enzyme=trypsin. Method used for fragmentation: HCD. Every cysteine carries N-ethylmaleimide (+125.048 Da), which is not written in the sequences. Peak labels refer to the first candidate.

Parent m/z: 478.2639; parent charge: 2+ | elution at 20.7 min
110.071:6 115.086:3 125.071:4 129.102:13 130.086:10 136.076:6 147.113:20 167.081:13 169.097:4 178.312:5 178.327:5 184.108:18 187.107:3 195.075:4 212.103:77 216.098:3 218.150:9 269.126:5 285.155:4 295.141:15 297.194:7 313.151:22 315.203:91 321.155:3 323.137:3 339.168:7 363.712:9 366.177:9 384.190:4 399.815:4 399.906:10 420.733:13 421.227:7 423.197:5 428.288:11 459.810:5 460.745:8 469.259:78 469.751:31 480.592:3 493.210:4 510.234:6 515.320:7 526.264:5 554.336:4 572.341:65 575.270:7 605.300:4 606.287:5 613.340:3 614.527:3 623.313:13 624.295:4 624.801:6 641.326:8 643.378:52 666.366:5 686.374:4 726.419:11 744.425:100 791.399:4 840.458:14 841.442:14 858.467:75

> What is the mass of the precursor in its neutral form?
954.513 Da, i.e. (m/z − 1.00728) × 2.

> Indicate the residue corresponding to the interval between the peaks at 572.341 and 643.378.
The distance between the peaks is 71.037, which fits the residue mass of alanine (A), 71.037.

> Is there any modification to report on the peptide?
No, there is none to report.

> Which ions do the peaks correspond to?
147.113 (y1 +K), 218.150 (y2 +A), 315.203 (y3 +P), 428.288 (y4 +L), 515.320 (y5 +S), 572.341 (y6 +G), 643.378 (y7 +A), 744.425 (y8 +T), 858.467 (y9 +N), 212.103 (b2 +PN), 313.151 (b3 +T), 384.190 (b4 +A), 641.326 (b7 +GSL), 129.102 (y1-H2O), 130.086 (y1-NH3), 297.194 (y3-H2O), 554.336 (y6-H2O), 726.419 (y8-H2O), 363.712 (y8-H2O^2+), 840.458 (y9-H2O), 841.442 (y9-NH3), 420.733 (y9-H2O^2+), 421.227 (y9-NH3^2+), 195.075 (b2-NH3), 295.141 (b3-H2O), 366.177 (b4-H2O), 423.197 (b5-H2O), 510.234 (b6-H2O), 623.313 (b7-H2O), 624.295 (b7-NH3), 791.399 (b9-H2O), 184.108 (a2), 285.155 (a3), 469.259 (precursor-H2O^2+), 469.751 (precursor-NH3^2+), 169.097 (internal PA), 216.098 (internal NT)

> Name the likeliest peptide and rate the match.
PNTAGSLPAK, probability 99%